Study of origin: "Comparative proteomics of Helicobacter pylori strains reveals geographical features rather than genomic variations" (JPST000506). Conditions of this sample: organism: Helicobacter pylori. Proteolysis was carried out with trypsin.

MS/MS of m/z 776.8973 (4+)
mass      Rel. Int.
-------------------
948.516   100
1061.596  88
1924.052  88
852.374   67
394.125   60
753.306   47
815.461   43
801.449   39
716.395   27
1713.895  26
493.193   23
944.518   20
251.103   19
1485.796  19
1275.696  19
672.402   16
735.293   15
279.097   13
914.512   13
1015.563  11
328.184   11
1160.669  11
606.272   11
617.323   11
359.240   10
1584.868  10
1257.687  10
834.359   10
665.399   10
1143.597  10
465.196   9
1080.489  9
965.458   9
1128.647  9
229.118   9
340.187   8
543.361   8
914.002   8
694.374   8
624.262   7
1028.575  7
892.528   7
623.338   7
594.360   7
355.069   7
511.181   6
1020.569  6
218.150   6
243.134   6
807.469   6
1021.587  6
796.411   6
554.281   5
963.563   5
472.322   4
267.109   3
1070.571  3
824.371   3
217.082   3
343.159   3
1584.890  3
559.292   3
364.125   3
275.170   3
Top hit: EHDELEVIDTPLEVDLEIAHLAYIEAK
Probability correct: 0.99
Mods: none
Precursor error: -0.0 ppm
Intensity explained: 40%
Backbone bonds with an ion: 20 of 26
Neutral mass: 3103.560 Da
Order not fixed by the main ion series: E1-H2, D3-E4, D15-L16, Y23-E25, A26-K27
Explained peaks:
ion	m/z
y17	1924.052
b7	852.374
b6	753.306
y15	1713.895
y8	944.518
y13	1485.796
b6-H2O	735.293
y9	1015.563
y14	1584.868
y11	1257.687
b7-H2O	834.359
b9	1080.489
b8	965.458
y10	1128.647
int(PLE)	340.187
y16(2+)	914.002
y6	694.374
b5	624.262
y5	623.338
b4	511.181
y2	218.150
y7	807.469
int(PLEVD)	554.281
b2	267.109
y19(2+)	1070.571
b3-H2O	364.125